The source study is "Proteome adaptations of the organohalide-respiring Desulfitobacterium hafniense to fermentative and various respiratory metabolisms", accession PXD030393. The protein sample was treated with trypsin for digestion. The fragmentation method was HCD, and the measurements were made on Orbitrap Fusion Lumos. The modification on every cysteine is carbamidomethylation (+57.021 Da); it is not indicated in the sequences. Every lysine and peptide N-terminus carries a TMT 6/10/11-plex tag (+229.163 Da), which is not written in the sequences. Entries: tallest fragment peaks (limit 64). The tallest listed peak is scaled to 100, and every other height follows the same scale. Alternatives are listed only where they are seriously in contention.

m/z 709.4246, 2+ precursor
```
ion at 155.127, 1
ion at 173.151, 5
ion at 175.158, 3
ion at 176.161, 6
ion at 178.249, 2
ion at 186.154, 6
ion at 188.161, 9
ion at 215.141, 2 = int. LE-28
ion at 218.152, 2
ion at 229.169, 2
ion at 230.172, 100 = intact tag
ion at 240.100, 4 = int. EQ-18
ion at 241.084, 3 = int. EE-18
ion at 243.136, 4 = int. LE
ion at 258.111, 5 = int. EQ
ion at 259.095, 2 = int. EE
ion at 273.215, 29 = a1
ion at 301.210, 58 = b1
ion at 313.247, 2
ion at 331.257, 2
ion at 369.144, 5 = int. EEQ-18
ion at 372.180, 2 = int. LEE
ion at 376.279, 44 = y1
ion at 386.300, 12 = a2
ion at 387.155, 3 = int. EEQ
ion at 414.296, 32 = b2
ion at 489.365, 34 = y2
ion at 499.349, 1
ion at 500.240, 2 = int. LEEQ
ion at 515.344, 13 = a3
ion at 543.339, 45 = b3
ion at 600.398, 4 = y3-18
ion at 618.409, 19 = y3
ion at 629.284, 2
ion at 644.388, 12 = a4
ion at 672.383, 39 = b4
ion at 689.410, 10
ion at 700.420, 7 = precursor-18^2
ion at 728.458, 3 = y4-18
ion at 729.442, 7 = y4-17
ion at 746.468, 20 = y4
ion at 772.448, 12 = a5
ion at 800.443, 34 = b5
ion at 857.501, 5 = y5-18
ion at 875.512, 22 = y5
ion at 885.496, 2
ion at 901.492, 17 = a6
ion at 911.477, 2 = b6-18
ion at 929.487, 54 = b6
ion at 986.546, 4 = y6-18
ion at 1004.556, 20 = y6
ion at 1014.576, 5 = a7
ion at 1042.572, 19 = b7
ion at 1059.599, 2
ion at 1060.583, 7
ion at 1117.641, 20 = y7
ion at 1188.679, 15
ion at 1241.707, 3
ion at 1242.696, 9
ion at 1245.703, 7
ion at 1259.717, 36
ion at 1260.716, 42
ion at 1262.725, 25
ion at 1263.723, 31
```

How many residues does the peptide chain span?
It contains 8 residues.

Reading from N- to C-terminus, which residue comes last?
K (lysine).

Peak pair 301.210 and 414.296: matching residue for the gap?
A gap of 113.086 fits leucine or isoleucine (L/I), residue mass 113.084.

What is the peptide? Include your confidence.
ALEEQELK
Probability: 99%

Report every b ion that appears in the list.
b1, b2, b3, b4, b5, b6 and b7.

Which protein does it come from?
PSP1 domain protein (Dhaf_0062, B8FY26), residues 243 to 250.

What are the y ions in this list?
y1, y2, y3, y4, y5, y6 and y7.